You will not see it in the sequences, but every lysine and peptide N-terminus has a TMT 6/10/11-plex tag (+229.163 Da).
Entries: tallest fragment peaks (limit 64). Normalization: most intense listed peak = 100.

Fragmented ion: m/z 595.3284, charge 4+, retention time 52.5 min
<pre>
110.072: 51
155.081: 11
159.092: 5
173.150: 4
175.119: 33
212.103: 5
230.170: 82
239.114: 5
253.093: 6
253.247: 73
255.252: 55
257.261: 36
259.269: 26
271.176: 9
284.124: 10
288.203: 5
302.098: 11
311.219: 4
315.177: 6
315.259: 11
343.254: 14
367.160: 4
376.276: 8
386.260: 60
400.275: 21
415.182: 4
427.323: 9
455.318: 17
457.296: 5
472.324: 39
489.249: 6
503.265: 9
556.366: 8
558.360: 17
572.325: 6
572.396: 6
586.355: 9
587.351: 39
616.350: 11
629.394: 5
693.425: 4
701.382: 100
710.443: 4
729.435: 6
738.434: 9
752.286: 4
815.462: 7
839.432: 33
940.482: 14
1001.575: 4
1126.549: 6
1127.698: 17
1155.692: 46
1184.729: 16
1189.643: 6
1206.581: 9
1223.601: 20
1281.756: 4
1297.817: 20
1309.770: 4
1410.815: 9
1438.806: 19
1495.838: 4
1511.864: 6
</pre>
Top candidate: LGWDPKPGETHDDALLR, 50%; or IGWDPKPGETHDDALLR, 50%
The sequence fits with Ile and with Leu.
Matched peaks, assuming the first:
- imm. H, 110.072
- internal PG, 155.081
- imm. W, 159.092
- y1+, 175.119
- whole tag, 230.170
- internal TH, 239.114
- internal HD, 253.093
- y2-NH3+, 271.176
- internal PGE, 284.124
- y2+, 288.203
- internal DDA, 302.098
- a1+, 315.259
- b1+, 343.254
- b2+, 400.275
- internal DDAL, 415.182
- internal PK-CO, 427.323
- internal PK, 455.318
- y4+, 472.324
- a3+, 558.360
- b3+, 586.355
- y5+, 587.351
- b4+, 701.382
- internal PKPGE, 738.434
- y7+, 839.432
- y8+, 940.482
- y10+, 1126.549
- a6+, 1127.698
- b6+, 1155.692
- precursor++, 1189.643
- y11-NH3+, 1206.581
- y11+, 1223.601
- b8+, 1309.770
- a9+, 1410.815
- b9+, 1438.806

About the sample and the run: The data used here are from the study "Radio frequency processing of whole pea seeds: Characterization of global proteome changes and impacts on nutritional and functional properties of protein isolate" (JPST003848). Sample source (organism): Lathyrus oleraceus subsp. oleraceus. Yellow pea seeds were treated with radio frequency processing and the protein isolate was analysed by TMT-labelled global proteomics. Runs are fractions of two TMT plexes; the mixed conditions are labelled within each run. For digestion, trypsin was used. These spectra were measured on Q Exactive.